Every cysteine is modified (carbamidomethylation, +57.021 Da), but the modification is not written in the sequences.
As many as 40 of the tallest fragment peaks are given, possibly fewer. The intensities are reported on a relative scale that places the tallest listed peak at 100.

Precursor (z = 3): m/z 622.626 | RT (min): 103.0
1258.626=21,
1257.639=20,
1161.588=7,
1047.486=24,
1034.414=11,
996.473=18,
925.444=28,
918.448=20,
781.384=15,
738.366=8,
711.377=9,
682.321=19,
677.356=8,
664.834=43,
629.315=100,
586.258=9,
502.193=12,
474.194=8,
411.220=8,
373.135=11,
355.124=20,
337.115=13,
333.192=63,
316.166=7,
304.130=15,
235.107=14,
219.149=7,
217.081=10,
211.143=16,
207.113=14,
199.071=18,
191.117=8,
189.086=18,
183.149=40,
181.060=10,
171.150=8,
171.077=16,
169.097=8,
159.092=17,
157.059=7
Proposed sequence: ESSSFAPIEHVFSDWK (confidence 99%)
Mods: none; Chemical formula: C86H120N20O27; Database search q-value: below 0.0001; Residues whose order the peaks leave open: E1-S2, P7-I8, F12-D14, W15-K16
Fragment ions: y2 (333.192) | y5 (682.321) | y6 (781.384) | y7 (918.448) | y8 (1047.486) | y10 2+ (629.315) | y11 2+ (664.834) | y12 2+ (738.366) | b2 (217.081) | y2-NH3 (316.166) | b2-H2O (199.071) | b4-H2O (373.135) | a2 (189.086) | int AP (169.097) | int PI-CO (183.149) | int SF-CO (207.113) | int PI (211.143) | int SF (235.107) | int APIE (411.220) | imm. W (159.092)

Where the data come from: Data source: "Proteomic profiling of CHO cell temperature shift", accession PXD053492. The sample was obtained from Cricetulus griseus. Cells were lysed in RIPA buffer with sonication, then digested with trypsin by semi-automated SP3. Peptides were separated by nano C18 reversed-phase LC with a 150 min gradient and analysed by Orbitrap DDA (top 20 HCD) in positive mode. Recorded for this sample: strain: CHO-K1 (monoclonal antibody producing); material: cells; medium: SFM-II; treatment: temperature shift to 31 °C. The protease used was trypsin. How were the spectra acquired? On Orbitrap Eclipse, using HCD.